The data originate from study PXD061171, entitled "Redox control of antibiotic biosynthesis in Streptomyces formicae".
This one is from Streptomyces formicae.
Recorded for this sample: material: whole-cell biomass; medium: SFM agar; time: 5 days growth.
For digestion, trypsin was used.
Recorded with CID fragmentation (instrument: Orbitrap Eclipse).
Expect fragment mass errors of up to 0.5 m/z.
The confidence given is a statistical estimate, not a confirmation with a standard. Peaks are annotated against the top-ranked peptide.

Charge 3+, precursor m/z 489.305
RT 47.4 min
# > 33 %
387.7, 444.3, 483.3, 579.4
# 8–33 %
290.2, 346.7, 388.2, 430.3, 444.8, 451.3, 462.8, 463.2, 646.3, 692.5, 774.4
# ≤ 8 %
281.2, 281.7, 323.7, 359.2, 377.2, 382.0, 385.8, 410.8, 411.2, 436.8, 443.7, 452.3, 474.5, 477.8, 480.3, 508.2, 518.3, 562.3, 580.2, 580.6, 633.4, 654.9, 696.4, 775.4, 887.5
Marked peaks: y2++ at 290.2, b4++ at 323.7, y3++ at 346.7, b5++ at 387.7, y4++ at 410.8, b2-NH3+ at 430.3, b6++ at 444.3, y1+ at 451.3, y1+ M+1 at 452.3, prec-H2O+++ at 483.3, b3+ at 518.3, y2+ at 579.4, y2+ M+1 at 580.2, b4+ at 646.3, y3+ at 692.5, b5+ at 774.4, b5+ M+1 at 775.4, b6+ at 887.5
Match: (tmtpro)-AAAQQIQK(tmtpro) (firm)
Modifications: a TMTpro tag on the N-terminus and a TMTpro tag on K8
Formula: C52[13C]14H114N14[15N]4O18
Calculated monoisotopic mass: 1464.8910 Da
Bond coverage: 5 of 7
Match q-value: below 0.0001
From protein: Putative drug exporters of the RND superfamily (KY5_3366c, A0A291QAA9)
Protein positions: 444-451
Residues the ladder does not order: A1-A3